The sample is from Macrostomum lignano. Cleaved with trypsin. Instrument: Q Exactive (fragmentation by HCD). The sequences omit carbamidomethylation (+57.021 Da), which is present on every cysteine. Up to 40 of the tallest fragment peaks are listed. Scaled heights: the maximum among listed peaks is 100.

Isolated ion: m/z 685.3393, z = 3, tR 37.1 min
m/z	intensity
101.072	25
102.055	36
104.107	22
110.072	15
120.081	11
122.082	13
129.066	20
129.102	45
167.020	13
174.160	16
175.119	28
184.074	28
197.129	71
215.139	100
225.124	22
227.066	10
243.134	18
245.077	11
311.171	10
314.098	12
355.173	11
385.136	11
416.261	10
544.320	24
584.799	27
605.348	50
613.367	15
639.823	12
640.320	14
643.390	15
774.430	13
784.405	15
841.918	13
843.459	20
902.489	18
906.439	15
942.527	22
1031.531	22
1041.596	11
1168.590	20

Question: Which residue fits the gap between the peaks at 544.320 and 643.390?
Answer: Spacing 99.070 -> valine (V), residue mass 99.068.

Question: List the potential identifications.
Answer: EIEDSALQHEQMVQQLR [very high]

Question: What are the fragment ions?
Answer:
215.139,a2
102.055,a1
175.119,y1
584.799,y9^2
101.072,immonium Q
544.320,y4
1031.531,y8
225.124,b2-H2O
1168.590,y9
902.489,y7
243.134,b2
110.072,immonium H
906.439,y15^2
643.390,y5
784.405,y13^2
640.320,y10-NH3^2
841.918,y14^2
774.430,y6
639.823,y10-H2O^2
245.077,int(ED)
227.066,int(ED-H2O)
416.261,y3

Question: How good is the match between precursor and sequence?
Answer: Theory gives m/z 685.3372; the error is then +3.0 ppm.

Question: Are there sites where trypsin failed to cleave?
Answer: Zero.

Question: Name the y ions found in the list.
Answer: y1, y3, y4, y5, y6, y7, y8, y9, y13, y14 and y15.